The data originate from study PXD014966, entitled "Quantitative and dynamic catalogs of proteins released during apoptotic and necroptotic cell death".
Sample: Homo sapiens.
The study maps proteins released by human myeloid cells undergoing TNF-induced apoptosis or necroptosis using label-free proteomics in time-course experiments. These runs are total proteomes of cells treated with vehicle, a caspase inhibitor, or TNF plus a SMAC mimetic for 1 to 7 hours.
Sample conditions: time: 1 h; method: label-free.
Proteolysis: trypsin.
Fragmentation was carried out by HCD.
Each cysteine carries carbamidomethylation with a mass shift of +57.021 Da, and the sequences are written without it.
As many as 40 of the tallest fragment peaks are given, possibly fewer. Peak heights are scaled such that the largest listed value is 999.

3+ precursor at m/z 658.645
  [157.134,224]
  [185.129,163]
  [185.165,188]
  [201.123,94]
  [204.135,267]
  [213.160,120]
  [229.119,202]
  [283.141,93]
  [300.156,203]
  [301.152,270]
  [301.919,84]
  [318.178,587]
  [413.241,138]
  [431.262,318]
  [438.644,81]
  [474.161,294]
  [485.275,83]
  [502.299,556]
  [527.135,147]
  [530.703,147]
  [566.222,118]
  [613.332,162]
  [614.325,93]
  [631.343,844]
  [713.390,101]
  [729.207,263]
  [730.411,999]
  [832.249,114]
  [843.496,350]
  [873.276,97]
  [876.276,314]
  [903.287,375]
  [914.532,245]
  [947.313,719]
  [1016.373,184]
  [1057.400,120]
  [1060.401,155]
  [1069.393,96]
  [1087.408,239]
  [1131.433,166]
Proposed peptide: GPGTSFEFALAIVEALNGK, carrying an iron(III) ion in place of three protons (+52.911 Da) at an undetermined site
Posterior probability: 90%
Lower-ranked matches: -
From protein: Parkinson disease protein 7 (PARK7, Q99497)
Measured neutral mass: 1972.913 Da
Peaks accounted for: 204.135 y2 +GK, 318.178 y3 +N, 431.262 y4 +L, 502.299 y5 +A, 631.343 y6 +E, 730.411 y7 +V, 843.496 y8 +I, 914.532 y9 +A, 729.207 b7, 876.276 b8 +F, 947.313 b9 +A, 1060.401 b10 +L, 1131.433 b11 +A, 301.152 y3-NH3, 485.275 y5-NH3, 613.332 y6-H2O, 713.390 y7-NH3, 413.241 y8-H2O^2, 157.134 AL-CO internal, 185.129 AL internal, 185.165 IV-CO internal, 201.123 VE-CO internal, 213.160 IV internal, 229.119 VE internal, 300.156 VEA internal